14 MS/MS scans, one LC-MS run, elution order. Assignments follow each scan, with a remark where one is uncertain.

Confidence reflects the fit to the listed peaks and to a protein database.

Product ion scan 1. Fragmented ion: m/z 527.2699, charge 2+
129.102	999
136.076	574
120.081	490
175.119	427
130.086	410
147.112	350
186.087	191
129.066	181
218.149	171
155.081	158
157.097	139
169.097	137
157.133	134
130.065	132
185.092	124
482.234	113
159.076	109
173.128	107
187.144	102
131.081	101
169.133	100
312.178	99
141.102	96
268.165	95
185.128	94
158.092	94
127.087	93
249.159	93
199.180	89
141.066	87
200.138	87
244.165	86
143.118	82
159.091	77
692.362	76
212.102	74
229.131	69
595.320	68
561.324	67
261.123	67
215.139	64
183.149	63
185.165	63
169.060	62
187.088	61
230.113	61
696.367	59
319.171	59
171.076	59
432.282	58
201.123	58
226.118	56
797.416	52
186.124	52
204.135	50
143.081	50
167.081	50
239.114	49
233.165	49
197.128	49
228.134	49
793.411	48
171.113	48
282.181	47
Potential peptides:
1) ASTTMETLAK as its M+1 isotope (0.99)
Annotation: 129.102 is y_1-H2O, 130.086 is y_1-NH3, 147.112 is y_1, 218.149 is y_2, 159.076 is b_2, 131.081 is a_2, 141.066 is b_2-H2O, 200.138 is y_2-H2O, 692.362 is y_6, 561.324 is y_5, 432.282 is y_4, 201.123 is y_2-NH3, 793.411 is y_7

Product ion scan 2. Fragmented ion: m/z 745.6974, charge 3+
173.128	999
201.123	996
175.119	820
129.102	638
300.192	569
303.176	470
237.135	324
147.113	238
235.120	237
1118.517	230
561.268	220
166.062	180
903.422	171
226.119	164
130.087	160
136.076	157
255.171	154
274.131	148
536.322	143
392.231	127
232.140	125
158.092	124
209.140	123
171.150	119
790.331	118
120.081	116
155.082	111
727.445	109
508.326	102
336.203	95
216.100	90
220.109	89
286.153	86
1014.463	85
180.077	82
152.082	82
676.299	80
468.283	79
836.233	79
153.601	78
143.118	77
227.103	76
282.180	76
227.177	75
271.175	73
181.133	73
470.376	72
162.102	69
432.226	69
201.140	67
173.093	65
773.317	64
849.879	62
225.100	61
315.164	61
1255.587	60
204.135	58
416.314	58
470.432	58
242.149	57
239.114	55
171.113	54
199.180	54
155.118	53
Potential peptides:
1) SLVVHPGSTTHSQLNDEEQR as its M+1 isotope (0.99)
Annotation: 173.128 is a_2, 201.123 is b_2, 175.119 is y_1, 300.192 is b_3, 303.176 is y_2, 237.135 is internal VH, 235.120 is internal HP, 1118.517 is y_9, 561.268 is y_4, 903.422 is y_7, 536.322 is b_5, 158.092 is y_1-NH3, 209.140 is internal VH-CO, 790.331 is y_6, 155.082 is internal PG, 508.326 is a_5, 336.203 is internal VVH, 216.100 is internal SQ, 286.153 is y_2-NH3, 1014.463 is y_8-NH3, 676.299 is y_5, 282.180 is b_3-H2O, 432.226 is y_3, 773.317 is y_6-NH3, 849.879 is y_15++, 225.100 is internal HS, 1255.587 is y_10, 242.149 is internal QL, 239.114 is internal TH

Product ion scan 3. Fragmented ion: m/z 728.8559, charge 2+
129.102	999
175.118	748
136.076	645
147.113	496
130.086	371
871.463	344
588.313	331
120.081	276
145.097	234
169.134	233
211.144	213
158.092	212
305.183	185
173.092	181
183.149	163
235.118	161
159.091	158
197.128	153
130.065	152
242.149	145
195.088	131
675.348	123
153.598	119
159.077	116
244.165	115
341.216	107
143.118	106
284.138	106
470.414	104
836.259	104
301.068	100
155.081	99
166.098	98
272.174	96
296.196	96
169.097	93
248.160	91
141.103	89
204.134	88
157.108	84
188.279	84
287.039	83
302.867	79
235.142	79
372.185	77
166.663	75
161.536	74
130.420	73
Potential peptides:
1) TAAGM[Oxidation]HPVSPWGTK as its M+1 isotope (0.95)
Annotation: 129.102 is y_1-H2O, 147.113 is y_1, 130.086 is y_1-NH3, 871.463 is y_8, 588.313 is y_5, 145.097 is a_2, 305.183 is y_3, 173.092 is b_2, 159.091 is W immonium, 675.348 is y_6, 155.081 is b_2-H2O, 248.160 is y_2

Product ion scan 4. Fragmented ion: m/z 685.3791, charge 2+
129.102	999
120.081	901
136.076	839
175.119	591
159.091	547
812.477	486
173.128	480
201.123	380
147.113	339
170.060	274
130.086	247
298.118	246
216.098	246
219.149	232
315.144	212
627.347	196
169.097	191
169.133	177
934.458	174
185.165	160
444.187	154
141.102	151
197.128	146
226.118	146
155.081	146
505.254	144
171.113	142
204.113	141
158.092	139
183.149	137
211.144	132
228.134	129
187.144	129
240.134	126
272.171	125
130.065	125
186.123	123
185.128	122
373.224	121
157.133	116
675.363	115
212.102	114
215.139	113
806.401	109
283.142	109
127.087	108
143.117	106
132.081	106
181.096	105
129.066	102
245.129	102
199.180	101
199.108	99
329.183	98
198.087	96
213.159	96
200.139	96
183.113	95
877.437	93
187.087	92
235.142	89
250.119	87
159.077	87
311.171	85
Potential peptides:
1) WQEIPAPFKPR as its M+1 isotope (0.98)
Annotation: 120.081 is F immonium, 175.119 is y_1, 159.091 is W immonium, 812.477 is y_7, 298.118 is b_2-NH3, 315.144 is b_2, 444.187 is b_3, 158.092 is y_1-NH3, 272.171 is y_2, 373.224 is internal PFK

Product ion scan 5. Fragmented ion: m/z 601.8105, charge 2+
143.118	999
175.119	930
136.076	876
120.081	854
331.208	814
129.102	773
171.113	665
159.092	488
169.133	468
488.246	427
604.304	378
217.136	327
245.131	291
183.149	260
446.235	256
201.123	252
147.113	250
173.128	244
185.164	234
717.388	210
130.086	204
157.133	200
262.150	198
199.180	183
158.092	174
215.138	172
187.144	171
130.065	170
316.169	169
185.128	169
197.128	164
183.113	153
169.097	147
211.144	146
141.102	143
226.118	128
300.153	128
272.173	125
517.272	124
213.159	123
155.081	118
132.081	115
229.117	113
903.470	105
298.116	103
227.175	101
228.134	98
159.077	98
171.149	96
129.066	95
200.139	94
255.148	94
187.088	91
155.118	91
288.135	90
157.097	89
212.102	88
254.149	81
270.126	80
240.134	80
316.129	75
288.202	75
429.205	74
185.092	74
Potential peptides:
1) AVEWLSAN[Deamidated]GVR (0.99)
Annotation: 143.118 is a_2, 175.119 is y_1, 331.208 is y_3, 171.113 is b_2, 159.092 is W immonium, 604.304 is y_6, 446.235 is y_4, 717.388 is y_7, 158.092 is y_1-NH3, 300.153 is b_3, 517.272 is y_5, 903.470 is y_8, 429.205 is y_4-NH3

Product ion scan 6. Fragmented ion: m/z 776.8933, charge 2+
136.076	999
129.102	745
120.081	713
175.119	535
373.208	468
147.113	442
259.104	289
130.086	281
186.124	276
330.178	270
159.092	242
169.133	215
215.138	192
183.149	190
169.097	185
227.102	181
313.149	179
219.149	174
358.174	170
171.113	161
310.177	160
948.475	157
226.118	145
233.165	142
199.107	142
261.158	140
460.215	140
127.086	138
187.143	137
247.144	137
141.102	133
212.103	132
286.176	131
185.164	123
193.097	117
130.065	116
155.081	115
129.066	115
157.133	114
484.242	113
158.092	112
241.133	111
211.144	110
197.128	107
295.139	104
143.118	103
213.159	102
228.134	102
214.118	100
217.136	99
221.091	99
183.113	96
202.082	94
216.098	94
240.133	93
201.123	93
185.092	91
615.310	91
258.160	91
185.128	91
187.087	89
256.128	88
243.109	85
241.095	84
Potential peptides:
1) GSNVFVGYLNQPEK as its M+1 isotope (0.80)
2) something unlisted (0.20)
Annotation: 136.076 is Y immonium, 129.102 is y_1-H2O, 120.081 is F immonium, 373.208 is y_3, 147.113 is y_1, 259.104 is b_3, 130.086 is y_1-NH3, 330.178 is a_4, 358.174 is b_4, 948.475 is y_8, 484.242 is y_4-NH3, 615.310 is y_5, 241.095 is b_3-H2O

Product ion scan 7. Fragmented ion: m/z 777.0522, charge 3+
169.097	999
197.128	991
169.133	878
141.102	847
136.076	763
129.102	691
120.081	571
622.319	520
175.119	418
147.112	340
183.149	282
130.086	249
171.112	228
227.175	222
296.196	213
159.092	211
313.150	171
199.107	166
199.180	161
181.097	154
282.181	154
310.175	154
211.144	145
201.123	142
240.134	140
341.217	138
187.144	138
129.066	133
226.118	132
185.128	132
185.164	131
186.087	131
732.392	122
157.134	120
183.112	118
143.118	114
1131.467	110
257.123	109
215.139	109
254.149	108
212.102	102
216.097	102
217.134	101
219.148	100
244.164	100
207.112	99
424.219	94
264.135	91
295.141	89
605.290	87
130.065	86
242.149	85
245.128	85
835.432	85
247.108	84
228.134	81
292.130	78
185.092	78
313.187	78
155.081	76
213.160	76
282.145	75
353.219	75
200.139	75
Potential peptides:
1) APIPVVPTC[Carbamidomethyl]HYQMGGVPTNYK (0.90)
Annotation: 169.097 is b_2, 141.102 is a_2, 136.076 is Y immonium, 129.102 is y_1-H2O, 622.319 is y_5, 147.112 is y_1, 130.086 is y_1-NH3, 296.196 is internal PVV, 313.150 is internal PTN, 282.181 is b_3, 310.175 is y_2, 254.149 is internal GVP, 424.219 is y_3, 295.141 is internal PTN-H2O, 605.290 is y_5-NH3, 835.432 is y_8

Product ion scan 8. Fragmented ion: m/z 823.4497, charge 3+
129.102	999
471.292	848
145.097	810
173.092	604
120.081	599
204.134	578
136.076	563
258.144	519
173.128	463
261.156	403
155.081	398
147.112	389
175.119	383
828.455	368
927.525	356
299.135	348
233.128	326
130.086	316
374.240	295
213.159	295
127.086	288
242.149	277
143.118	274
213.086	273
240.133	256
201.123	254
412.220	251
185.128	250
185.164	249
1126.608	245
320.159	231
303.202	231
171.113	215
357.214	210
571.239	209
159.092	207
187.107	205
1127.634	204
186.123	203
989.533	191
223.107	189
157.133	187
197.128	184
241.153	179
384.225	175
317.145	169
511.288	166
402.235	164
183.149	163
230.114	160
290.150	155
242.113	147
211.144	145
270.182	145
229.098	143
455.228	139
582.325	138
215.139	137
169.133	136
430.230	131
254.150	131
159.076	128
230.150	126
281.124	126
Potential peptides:
1) TASGIVIPDSAAEKPDQGEILAVGK as its M+2 isotope (0.90)
Annotation: 129.102 is y_1-H2O, 145.097 is a_2, 173.092 is b_2, 204.134 is y_2, 258.144 is internal SGI, 155.081 is b_2-H2O, 147.112 is y_1, 299.135 is b_4-H2O, 130.086 is y_1-NH3, 374.240 is y_4, 240.133 is internal SGI-H2O, 412.220 is b_5-H2O, 1126.608 is y_11, 303.202 is y_3, 357.214 is y_4-NH3, 187.107 is y_2-NH3, 186.123 is y_2-H2O, 317.145 is b_4, 511.288 is b_6-H2O, 402.235 is a_5, 230.114 is internal SAA, 242.113 is b_3-H2O, 270.182 is internal GIV, 430.230 is b_5

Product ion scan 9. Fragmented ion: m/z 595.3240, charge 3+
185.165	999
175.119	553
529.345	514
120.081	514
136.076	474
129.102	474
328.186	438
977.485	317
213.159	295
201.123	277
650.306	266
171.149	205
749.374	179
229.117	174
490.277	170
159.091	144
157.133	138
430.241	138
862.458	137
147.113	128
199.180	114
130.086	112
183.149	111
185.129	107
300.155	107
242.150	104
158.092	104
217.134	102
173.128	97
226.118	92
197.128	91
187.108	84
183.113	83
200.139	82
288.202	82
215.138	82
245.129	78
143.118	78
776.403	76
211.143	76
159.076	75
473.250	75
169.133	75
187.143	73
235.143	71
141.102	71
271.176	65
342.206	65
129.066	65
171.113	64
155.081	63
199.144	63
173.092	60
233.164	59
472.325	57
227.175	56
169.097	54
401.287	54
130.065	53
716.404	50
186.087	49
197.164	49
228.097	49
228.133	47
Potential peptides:
1) KLLDEGQAGDN[Deamidated]IGALLR (0.45)
2) KLLDEGQ[Deamidated]AGDNIGALLR (0.30)
3) KLLDEGQAGDNIGALLR as its M+1 isotope (0.10)
4) something unlisted (0.15)
Annotation (best match): 175.119 is y_1, 529.345 is y_5, 158.092 is y_1-NH3, 288.202 is y_2, 169.133 is b_3-H2O++, 271.176 is y_2-NH3, 472.325 is y_4, 401.287 is y_3

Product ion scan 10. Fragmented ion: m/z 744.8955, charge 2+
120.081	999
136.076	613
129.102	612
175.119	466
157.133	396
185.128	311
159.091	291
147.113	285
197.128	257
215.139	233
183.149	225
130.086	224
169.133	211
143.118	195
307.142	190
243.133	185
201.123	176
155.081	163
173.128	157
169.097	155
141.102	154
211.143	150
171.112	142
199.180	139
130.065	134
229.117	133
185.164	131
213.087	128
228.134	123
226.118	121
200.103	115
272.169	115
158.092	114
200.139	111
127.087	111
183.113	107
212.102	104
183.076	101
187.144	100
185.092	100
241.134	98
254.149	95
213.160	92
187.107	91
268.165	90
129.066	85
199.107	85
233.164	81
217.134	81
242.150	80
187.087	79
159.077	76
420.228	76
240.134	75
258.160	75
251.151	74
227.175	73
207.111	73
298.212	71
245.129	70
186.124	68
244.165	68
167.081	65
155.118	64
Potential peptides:
1) AILEEAGIGDVLC[Carbamidomethyl]K as its M+1 isotope (0.30)
2) something unlisted (0.70)
Annotation: 129.102 is y_1-H2O, 157.133 is a_2, 185.128 is b_2, 147.113 is y_1, 130.086 is y_1-NH3, 307.142 is y_2, 420.228 is y_3, 298.212 is b_3

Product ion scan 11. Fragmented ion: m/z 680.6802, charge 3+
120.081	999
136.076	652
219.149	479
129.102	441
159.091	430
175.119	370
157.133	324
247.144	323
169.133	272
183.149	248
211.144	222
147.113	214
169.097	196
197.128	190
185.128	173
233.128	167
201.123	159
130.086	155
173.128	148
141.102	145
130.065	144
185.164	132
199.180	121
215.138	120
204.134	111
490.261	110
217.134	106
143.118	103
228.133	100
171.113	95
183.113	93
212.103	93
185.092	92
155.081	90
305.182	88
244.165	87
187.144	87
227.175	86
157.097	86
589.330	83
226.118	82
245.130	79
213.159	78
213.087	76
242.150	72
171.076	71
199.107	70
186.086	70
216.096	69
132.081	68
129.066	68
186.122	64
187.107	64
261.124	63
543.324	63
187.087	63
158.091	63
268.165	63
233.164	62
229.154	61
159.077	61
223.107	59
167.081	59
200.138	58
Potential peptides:
1) AIVDAGWVPYSYQVGQTGK as its M+1 isotope (0.65)
2) something unlisted (0.35)
Annotation: 136.076 is Y immonium, 129.102 is y_1-H2O, 159.091 is W immonium, 157.133 is a_2, 147.113 is y_1, 185.128 is b_2, 130.086 is y_1-NH3, 204.134 is y_2, 490.261 is y_5, 305.182 is y_3, 589.330 is y_6, 186.122 is y_2-H2O, 187.107 is y_2-NH3

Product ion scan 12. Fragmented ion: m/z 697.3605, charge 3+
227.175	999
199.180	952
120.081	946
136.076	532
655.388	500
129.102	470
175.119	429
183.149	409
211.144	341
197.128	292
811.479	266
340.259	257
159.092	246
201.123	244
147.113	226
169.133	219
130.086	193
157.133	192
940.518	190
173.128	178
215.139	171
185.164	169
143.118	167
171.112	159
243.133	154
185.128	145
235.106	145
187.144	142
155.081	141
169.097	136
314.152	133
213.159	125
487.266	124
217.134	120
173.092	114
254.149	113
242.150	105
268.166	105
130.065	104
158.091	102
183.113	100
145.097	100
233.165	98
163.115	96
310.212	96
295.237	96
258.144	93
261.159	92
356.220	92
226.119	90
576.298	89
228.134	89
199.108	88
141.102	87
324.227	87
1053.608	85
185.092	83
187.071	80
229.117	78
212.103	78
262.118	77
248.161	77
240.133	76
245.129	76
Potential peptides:
1) ILSDSGLPIITADSMADAATK (0.40)
2) something unlisted (0.60)
Annotation: 227.175 is b_2, 199.180 is a_2, 129.102 is y_1-H2O, 147.113 is y_1, 130.086 is y_1-NH3, 576.298 is y_6, 248.161 is y_2

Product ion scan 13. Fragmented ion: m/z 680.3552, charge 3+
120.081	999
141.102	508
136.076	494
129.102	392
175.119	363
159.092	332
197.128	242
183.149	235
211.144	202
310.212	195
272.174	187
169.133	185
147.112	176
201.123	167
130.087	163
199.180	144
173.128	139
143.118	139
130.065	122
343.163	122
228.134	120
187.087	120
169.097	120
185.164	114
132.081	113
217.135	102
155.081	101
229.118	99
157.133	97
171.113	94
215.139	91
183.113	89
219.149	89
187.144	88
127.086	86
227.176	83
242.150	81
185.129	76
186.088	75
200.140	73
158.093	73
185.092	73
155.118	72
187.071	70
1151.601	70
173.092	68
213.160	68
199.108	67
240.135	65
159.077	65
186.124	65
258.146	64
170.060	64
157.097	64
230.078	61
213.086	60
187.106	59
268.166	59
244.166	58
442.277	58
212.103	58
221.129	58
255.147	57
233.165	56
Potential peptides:
1) LWNDIFVMAQEHIGLPR (0.40)
2) something unlisted (0.60)
Annotation: 120.081 is F immonium, 175.119 is y_1, 159.092 is W immonium, 272.174 is y_2, 343.163 is internal NDI, 158.093 is y_1-NH3, 1151.601 is y_10, 268.166 is internal GLP, 442.277 is y_4, 255.147 is y_2-NH3

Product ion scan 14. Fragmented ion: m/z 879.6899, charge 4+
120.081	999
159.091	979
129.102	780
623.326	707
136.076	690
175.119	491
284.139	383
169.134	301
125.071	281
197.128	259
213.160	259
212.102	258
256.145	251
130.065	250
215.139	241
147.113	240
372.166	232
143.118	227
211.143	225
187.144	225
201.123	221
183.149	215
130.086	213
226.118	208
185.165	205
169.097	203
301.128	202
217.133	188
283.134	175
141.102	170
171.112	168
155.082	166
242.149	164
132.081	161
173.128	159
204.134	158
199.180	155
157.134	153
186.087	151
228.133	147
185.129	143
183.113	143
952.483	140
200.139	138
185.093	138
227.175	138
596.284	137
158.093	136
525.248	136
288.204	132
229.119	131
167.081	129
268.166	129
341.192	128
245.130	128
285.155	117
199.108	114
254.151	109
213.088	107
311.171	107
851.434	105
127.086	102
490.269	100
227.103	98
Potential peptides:
1) AGIWNAVPWSGAGLAVHTGEDPFNLTLDPNAHGK as its M+3 isotope (0.50)
2) something unlisted (0.50)
Annotation: 120.081 is F immonium, 159.091 is W immonium, 129.102 is y_1-H2O, 623.326 is y_6, 147.113 is y_1, 372.166 is internal WNA, 130.086 is y_1-NH3, 242.149 is b_3, 204.134 is y_2, 186.087 is internal GAG, 952.483 is y_9, 596.284 is b_6-NH3, 525.248 is b_5-NH3, 268.166 is internal AVP, 341.192 is y_3, 285.155 is internal NAV, 851.434 is y_8

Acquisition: Long-term metaproteomics, resolved with metagenomes, was combined with ex situ kinetic tests to study the ecophysiology of a nitrous oxide (N2O)-emitting wastewater treatment plant community across seasons. The aim was to find the environmental and operational triggers of nitrification imbalance that lead to N2O emissions. Runs are activated sludge biomass samples collected over time. Conditions of this sample: organism: wastewater treatment plant microbial community; extract: total protein, tryptic peptides. The proteins had been digested by trypsin. The instrument was Q Exactive Plus, and the fragmentation method was HCD.